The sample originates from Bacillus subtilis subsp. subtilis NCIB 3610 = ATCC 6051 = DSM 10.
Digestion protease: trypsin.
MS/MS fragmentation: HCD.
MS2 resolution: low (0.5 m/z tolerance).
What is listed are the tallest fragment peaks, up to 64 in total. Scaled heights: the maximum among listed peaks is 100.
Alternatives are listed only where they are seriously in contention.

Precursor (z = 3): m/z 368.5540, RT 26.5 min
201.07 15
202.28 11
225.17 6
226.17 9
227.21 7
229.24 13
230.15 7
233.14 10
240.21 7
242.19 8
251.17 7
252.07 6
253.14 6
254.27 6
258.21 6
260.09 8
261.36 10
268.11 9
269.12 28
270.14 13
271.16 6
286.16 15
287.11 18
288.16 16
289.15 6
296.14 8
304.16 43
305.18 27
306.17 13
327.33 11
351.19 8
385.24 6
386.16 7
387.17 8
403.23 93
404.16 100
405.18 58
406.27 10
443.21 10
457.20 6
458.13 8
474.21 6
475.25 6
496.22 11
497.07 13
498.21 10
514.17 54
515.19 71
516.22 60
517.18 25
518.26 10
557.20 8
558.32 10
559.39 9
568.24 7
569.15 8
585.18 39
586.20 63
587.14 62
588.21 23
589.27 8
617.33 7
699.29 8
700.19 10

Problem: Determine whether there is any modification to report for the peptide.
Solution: Yes: oxidation on M1.

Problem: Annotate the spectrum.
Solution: 201.07 is b2-H2O, 304.16 is a3, 351.19 is y6++ or b7++, 403.23 is b4, 404.16 is y3, 443.21 is y8++, 474.21 is b5, 700.19 is b7

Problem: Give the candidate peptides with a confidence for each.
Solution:
1. M(+15.99)AIAALLKEK (good, 90%)

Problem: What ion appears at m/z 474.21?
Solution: Peak at m/z 474.21, assigned b5: the first 5 residues (MAIAA), charge 1+.